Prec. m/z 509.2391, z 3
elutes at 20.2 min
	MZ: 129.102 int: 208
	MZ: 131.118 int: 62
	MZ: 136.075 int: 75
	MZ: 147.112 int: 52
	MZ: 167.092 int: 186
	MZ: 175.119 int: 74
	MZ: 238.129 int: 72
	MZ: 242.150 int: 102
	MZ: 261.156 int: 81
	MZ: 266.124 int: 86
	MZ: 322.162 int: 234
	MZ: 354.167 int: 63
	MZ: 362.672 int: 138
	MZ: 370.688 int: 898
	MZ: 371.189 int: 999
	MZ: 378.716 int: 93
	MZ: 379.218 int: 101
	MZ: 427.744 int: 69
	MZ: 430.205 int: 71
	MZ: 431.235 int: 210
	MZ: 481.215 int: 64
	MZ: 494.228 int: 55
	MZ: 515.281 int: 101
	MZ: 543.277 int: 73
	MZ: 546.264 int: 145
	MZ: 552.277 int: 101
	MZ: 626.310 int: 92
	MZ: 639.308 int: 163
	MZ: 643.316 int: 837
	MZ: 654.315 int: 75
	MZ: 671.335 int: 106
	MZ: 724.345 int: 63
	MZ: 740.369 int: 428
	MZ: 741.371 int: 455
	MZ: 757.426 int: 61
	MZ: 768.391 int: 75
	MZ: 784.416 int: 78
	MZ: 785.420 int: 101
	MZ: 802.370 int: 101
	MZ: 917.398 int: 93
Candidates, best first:
* H(+57.02)ASQKDYSSGFGGK, probability 40%
* (+57.02)-HASQKDYSSGFGGK, probability 35%
* something unlisted, probability 25%
Positional isomers that this scan does not fully resolve.
Measured neutral mass: 1524.695 Da
Assigned peaks, taking the likeliest candidate:
mz,ion
129.102,y1-H2O
136.075,imm. Y
147.112,y1
167.092,a1
238.129,a2
261.156,y3
266.124,b2
362.672,b6 2+
481.215,b4
552.277,y6
639.308,y7
802.370,y8
917.398,y9

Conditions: Sample origin: Mus musculus. The sample: material: keratinocytes; genotype: Cre-inducible TurboID-MAP3K1 transgenic. The protease here was trypsin. Fragmentation was carried out by HCD, with Orbitrap Eclipse as the instrument.